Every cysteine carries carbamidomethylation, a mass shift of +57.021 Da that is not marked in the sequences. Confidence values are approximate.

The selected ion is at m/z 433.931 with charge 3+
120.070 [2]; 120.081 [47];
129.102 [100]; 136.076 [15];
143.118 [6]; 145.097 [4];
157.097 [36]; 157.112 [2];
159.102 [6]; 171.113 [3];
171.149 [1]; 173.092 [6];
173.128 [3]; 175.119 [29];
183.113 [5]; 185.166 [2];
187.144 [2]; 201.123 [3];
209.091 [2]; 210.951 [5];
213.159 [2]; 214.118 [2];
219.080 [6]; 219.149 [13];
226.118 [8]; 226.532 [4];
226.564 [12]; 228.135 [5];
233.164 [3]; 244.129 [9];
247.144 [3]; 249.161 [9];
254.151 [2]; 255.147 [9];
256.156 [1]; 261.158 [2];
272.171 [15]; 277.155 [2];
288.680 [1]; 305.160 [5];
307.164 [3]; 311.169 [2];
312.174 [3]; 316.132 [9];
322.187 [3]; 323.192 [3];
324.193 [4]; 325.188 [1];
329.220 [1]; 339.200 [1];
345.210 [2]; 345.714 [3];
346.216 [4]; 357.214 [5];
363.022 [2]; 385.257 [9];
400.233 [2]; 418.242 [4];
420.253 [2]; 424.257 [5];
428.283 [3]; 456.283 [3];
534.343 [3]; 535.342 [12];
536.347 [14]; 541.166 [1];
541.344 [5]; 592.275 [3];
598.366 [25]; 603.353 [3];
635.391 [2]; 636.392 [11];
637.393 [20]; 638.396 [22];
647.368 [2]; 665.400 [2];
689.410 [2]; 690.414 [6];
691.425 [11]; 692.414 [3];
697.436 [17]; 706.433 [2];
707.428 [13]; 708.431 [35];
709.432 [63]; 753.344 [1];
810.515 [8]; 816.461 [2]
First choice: FVDKIVGGVIPR, 99%
Theoretical neutral mass: 1298.7711 Da; Explained intensity: 26%; Bonds covered: 9 of 11; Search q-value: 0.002; Source protein: Elongation factor G (fusA, A0ABX5QT83); Residues: 508-519; Taxon: Fervidobacterium changbaicum; Neutral mass: 1298.771 Da; Order taken from the database: F1-V2, D3-K4
Peak labels: Imm-F (120.081), y1 (175.119), int VGG (214.118), a2 (219.149), b2 (247.144), y2-NH3 (255.147), y2 (272.171), int DKI (357.214), y3 (385.257), int VDKI (456.283), y5 (541.344), y6 (598.366), b5 (603.353), y7 (697.436), y8 (810.515), b8 (816.461)

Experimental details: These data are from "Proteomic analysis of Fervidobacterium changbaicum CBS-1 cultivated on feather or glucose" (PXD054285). The sample is from Fervidobacterium changbaicum. Enzyme used for proteolysis: trypsin. Measured on Orbitrap Exploris 480.